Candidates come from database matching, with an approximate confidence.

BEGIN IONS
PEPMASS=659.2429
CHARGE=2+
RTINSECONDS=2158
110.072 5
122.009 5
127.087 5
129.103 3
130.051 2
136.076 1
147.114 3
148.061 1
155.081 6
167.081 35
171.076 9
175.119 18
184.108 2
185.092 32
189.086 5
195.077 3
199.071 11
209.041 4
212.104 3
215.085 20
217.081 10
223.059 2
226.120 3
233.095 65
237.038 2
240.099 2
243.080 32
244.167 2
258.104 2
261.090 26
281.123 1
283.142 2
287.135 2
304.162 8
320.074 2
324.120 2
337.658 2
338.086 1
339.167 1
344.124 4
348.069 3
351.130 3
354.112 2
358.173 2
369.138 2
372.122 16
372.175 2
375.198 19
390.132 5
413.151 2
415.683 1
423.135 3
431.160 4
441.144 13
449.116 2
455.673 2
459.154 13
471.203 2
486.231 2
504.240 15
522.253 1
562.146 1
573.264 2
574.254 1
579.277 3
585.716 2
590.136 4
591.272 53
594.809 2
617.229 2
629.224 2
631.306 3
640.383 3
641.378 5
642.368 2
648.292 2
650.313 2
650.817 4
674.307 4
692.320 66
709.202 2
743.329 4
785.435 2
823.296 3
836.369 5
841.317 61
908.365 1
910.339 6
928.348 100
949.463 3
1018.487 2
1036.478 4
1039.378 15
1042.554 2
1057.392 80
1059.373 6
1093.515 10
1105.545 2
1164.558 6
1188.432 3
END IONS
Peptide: EMESC[+45.9877]TSEAER [very high]
Mods: methylthio (MMTS) blocking on C5; Monoisotopic mass: 1316.4683 Da; Error: +2.2 ppm; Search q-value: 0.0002; Protein: Proline dehydrogenase (Prodh, F1MAR6); Precursor neutral mass: 1316.471 Da; Order not shown by the fragments: none
Assignments: internal-TS-H2O 171.076 | y1 175.119 | internal-TS 189.086 | internal-ES-H2O 199.071 | internal-SC[+45.9877]-CO 209.041 | internal-ES 217.081 | a2 233.095 | internal-SC[+45.9877] 237.038 | b2-H2O 243.080 | b2 261.090 | y2-NH3 287.135 | y2 304.162 | internal-SC[+45.9877]T-H2O 320.074 | y6-H2O²⁺ 337.658 | internal-SC[+45.9877]T 338.086 | y3-NH3 358.173 | b3-H2O 372.122 | y3 375.198 | b3 390.132 | y8-H2O²⁺ 455.673 | b4-H2O 459.154 | y4-H2O 486.231 | y4 504.240 | y5-H2O 573.264 | y10-H2O²⁺ 585.716 | y5 591.272 | y6-H2O 674.307 | y6 692.320 | b6-H2O 709.202 | y7 841.317 | y8-H2O 910.339 | y8 928.348 | y9-H2O 1039.378 | y9 1057.392 | y10 1188.432

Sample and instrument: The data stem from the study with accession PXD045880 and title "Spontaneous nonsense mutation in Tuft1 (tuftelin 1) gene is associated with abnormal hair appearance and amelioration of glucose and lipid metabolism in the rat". Sample: Rattus norvegicus. Sample details: strain: BXH6 recombinant inbred; material: liver; genotype: Tuft1 nonsense mutant. The digest was prepared with trypsin. Fragmentation was carried out by HCD, with Orbitrap Exploris 480 as the instrument.